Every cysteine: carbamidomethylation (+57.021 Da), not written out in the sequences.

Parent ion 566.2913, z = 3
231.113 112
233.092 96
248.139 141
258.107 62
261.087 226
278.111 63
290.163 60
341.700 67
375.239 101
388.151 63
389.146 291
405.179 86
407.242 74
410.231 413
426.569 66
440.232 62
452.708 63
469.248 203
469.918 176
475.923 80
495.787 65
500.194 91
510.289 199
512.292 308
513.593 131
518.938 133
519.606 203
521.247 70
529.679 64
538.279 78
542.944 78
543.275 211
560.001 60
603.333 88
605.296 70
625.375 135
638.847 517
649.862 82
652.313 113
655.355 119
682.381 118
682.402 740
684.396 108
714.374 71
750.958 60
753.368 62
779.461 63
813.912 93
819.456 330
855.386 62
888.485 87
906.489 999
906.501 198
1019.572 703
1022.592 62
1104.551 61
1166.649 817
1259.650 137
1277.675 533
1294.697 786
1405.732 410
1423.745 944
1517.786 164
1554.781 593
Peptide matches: {"AAMEQFLSHGLHVTR": "99%"}
Molecular formula: C74H117N23O21S
Share of listed intensity explained: 70%
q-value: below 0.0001
Protein match: Repair PSII-family membrane protein (CCNA_03570, A0A0H3CFA7)
Residues: 127-141
Assignments:
m/z 248.139: y4-NH3^2
m/z 258.107: EQ internal
m/z 341.700: y6^2
m/z 375.239: y3
m/z 389.146: MEQ internal
m/z 405.179: EQF internal
m/z 407.242: GLHV internal
m/z 410.231: y7^2
m/z 510.289: y9^2
m/z 512.292: y4
m/z 625.375: y5
m/z 638.847: y11-H2O^2
m/z 682.402: y6
m/z 753.368: b14-NH3^2
m/z 819.456: y7
m/z 888.485: y8-H2O
m/z 906.489: y8
m/z 1019.572: y9
m/z 1166.649: y10
m/z 1277.675: y11-NH3
m/z 1294.697: y11
m/z 1405.732: y12-H2O
m/z 1423.745: y12
m/z 1554.781: y13

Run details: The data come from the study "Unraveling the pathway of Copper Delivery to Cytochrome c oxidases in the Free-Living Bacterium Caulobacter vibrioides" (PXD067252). Sample organism: Caulobacter vibrioides NA1000. Proteolysis was carried out with trypsin. Analysis was carried out on timsTOF Pro.